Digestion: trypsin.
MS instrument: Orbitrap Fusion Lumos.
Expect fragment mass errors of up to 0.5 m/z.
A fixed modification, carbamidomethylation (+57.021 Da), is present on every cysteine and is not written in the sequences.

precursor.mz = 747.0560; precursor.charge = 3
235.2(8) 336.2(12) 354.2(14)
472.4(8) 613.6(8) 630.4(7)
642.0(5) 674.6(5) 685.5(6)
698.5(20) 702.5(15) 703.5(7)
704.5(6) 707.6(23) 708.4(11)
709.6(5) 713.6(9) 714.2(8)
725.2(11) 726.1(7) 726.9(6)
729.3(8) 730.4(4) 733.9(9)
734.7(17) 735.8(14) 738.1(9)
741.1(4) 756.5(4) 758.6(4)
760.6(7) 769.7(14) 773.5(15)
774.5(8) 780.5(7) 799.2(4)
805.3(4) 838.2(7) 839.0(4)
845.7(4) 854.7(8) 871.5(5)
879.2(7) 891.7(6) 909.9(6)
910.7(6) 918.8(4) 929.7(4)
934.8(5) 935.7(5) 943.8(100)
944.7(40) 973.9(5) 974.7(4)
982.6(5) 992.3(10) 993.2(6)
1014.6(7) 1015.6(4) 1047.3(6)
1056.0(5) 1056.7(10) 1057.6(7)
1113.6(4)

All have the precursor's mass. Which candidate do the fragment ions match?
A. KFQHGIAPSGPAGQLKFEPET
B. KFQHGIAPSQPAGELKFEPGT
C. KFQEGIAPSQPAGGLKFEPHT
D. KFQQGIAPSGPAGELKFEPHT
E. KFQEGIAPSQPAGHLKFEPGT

KFQQGIAPSGPAGELKFEPHT, labeled D.

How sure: near certain, 99%
Fragment annotation:
336.2  y3-18
354.2  y3
613.6  y11^2+
630.4  y5
642.0  y12^2+
702.5  b6
703.5  b6 13C
707.6  b20^3+
725.2  y14-18^2+
733.9  y14^2+
756.5  b7-17
758.6  y6
769.7  y15^2+
773.5  b7
774.5  b7 13C
871.5  y7
879.2  b17^2+
918.8  y18^2+
943.8  b18^2+
992.3  b19^2+
1014.6  b10
1015.6  b10 13C